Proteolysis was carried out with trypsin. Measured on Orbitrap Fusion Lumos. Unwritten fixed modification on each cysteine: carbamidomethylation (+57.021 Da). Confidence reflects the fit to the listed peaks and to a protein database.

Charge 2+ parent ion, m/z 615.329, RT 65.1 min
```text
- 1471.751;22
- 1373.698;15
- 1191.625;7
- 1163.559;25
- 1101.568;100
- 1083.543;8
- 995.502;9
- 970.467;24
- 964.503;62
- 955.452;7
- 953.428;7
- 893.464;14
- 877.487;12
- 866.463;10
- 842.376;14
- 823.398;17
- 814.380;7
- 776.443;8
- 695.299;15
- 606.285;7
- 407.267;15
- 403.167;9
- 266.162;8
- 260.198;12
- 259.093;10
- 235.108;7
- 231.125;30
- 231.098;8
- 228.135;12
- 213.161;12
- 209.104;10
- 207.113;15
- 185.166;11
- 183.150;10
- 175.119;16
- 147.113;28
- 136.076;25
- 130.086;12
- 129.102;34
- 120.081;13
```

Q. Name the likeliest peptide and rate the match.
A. KHAEEIDFLK
How sure: confident, 99%

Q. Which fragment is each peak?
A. immonium F 120.08, y1-H2O 129.10, y1-NH3 130.09, y1 147.11, internal HA 209.10, internal EE-CO 231.10, internal EE 259.09, y2 260.20, b2 266.16, y3 407.27, b7 823.40, y7 893.46, y8 964.50, b8 970.47, b9 1083.54, y9 1101.57

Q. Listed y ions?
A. y1, y2, y3, y7, y8 and y9.

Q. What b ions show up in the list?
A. b2, b7, b8 and b9.